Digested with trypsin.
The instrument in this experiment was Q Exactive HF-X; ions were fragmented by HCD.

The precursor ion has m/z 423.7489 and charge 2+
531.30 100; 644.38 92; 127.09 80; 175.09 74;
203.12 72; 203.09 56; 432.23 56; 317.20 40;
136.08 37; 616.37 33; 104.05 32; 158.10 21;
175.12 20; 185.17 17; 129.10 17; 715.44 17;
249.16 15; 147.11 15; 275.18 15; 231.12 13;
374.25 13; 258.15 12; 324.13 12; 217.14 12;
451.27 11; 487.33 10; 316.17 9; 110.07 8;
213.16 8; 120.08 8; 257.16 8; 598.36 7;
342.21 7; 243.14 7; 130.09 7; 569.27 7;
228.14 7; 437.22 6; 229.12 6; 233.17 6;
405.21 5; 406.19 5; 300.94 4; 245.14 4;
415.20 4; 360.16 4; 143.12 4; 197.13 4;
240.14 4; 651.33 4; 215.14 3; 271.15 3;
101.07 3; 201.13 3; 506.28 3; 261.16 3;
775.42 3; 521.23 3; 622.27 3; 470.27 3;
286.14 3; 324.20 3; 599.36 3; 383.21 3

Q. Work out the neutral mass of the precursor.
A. Multiplying (m/z − 1.00728) by 2 gives a neutral mass of 845.483 Da.

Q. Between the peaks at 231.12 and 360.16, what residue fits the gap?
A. Delta = 129.04; match: glutamate (E) (residue mass 129.04).

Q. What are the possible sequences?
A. MVEIVQK
Chance of being right: 0.99
Alternatives: none in contention

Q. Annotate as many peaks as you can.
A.
147.11,y_1
275.18,y_2
374.25,y_3
487.33,y_4
616.37,y_5
715.44,y_6
231.12,b_2
360.16,b_3
129.10,y_1-H2O
130.09,y_1-NH3
257.16,y_2-H2O
258.15,y_2-NH3
598.36,y_5-H2O
203.12,a_2
324.20,int(VEI-H2O)
342.21,int(VEI)
470.27,int(EIVQ)
101.07,Q immonium
104.05,M immonium

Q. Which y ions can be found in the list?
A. y1, y2, y3, y4, y5 and y6.

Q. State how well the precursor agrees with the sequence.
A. The error is +17.9 ppm, given a calculated m/z of 423.7413.

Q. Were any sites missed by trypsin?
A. Count: 0.